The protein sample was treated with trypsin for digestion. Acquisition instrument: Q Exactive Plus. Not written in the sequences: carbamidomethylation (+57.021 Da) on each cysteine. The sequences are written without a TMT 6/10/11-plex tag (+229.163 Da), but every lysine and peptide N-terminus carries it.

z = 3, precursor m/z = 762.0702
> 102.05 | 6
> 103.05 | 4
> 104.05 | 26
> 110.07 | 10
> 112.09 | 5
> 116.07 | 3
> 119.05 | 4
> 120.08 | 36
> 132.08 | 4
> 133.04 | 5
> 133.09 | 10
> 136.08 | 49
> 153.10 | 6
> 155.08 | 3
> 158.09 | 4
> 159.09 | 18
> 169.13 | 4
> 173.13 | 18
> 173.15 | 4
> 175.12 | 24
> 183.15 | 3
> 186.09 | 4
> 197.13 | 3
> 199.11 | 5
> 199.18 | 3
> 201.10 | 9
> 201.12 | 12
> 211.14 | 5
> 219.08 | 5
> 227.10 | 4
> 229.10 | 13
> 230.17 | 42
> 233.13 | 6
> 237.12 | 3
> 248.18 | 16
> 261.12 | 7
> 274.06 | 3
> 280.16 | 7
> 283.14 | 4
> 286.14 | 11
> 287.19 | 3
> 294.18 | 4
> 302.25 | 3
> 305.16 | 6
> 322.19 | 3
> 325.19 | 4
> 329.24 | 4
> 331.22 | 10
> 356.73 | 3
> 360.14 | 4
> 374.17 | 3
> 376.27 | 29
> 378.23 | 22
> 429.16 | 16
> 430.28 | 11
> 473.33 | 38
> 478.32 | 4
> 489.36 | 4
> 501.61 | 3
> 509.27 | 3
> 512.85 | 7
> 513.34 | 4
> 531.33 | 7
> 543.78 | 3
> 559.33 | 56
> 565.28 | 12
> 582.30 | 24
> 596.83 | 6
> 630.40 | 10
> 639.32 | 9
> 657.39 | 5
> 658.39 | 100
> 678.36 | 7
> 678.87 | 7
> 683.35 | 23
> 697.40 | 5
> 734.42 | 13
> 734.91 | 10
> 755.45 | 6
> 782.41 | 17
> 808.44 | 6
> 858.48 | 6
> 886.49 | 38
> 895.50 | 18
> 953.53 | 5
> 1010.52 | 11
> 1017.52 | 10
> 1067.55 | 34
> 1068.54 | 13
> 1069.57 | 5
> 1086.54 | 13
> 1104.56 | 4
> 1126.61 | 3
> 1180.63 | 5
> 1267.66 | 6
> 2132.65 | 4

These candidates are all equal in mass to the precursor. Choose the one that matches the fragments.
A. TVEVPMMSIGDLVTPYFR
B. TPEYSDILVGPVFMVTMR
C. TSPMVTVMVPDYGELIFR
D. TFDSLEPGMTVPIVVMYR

TVEVPMMSIGDLVTPYFR, choice A. Counting the matched b and y ions gives 18 for A, 2 for B, 4 for C and 2 for D.

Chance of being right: 99%
Peak labels:
immonium E	102.05
immonium M	104.05
immonium R-NH3	112.09
immonium F	120.08
immonium Y	136.08
y(1)-NH3	158.09
internal VP-CO	169.13
internal SI-CO	173.13
y(1)	175.12
internal VP	197.13
internal TP	199.11
internal PM-CO	201.10
internal SI	201.12
internal MS	219.08
internal PM	229.10
intact tag	230.17
internal PY-CO	233.13
internal PY	261.12
y(4)-NH3^2	283.14
internal IGD	286.14
y(2)-NH3	305.16
y(2)	322.19
b(1)	331.22
b(2)	430.28
a(3)	531.33
b(3)	559.33
y(4)-NH3	565.28
y(4)	582.30
a(4)	630.40
b(4)	658.39
y(5)	683.35
b(5)	755.45
y(6)	782.41
b(6)	886.49
y(7)	895.50
y(8)	1010.52
b(7)	1017.52
y(9)	1067.55
b(8)-H2O	1086.54
b(8)	1104.56
y(10)	1180.63
y(11)	1267.66